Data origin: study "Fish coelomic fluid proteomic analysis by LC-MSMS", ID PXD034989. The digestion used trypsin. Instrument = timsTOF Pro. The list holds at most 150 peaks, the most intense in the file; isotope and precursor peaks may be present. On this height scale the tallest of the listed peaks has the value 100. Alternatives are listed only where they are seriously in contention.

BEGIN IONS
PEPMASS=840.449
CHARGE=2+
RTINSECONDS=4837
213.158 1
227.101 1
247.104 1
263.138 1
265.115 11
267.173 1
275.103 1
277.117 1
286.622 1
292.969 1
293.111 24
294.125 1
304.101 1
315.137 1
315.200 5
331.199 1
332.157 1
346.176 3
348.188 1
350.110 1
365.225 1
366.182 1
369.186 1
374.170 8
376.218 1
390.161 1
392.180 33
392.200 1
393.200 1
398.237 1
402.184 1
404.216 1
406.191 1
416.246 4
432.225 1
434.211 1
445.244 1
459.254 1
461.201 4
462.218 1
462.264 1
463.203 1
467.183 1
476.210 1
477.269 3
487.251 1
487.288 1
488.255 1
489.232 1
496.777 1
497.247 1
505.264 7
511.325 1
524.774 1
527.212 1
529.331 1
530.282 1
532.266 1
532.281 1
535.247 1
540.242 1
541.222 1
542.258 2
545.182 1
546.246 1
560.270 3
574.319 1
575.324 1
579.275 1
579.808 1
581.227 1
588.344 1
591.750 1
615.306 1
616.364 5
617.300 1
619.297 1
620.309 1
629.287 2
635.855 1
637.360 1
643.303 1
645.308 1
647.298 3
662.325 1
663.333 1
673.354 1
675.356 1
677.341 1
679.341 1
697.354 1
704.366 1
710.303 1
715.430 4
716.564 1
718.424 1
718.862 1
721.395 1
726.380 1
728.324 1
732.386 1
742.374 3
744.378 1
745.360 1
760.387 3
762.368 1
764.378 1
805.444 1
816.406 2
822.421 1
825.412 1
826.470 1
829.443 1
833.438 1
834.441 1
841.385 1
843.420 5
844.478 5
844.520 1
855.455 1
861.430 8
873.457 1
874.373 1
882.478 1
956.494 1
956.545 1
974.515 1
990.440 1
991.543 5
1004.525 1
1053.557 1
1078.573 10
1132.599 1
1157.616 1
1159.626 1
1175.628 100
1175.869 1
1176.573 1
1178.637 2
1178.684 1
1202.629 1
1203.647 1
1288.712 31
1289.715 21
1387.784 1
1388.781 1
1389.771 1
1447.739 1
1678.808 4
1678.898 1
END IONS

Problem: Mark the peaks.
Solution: 1175.628 = y11 | 392.180 = b3 | 1288.712 = y12 | 293.111 = b2 | 1289.715 = y12 13C | 265.115 = a2 | 1078.573 = y10 | 374.170 = b3-H2O | 505.264 = b4 | 991.543 = y9 | 616.364 = y6 | 844.478 = y8 | 315.200 = y3 | 715.430 = y7 | 461.201 = PSFE internal | 416.246 = y4 | 560.270 = PSFEV internal | 477.269 = a4 | 647.298 = PSFEVS internal | 1157.616 = y11-H2O | 487.251 = b4-H2O | 263.138 = YV internal | 529.331 = y5 | 974.515 = y9-NH3 | 1387.784 = y13 | 275.103 = b2-H2O | 1388.781 = y13 13C | 488.255 = b4-H2O 13C | 398.237 = y4-H2O | 277.117 = FE internal | 332.157 = PSF internal | 826.470 = y8-H2O | 511.325 = y5-H2O | 213.158 = VL internal | 635.855 = y12-H2O++ | 445.244 = LPSF internal | 579.808 = y11-NH3++

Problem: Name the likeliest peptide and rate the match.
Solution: {"EYVLPSFEVSLTPAK": "very strong"}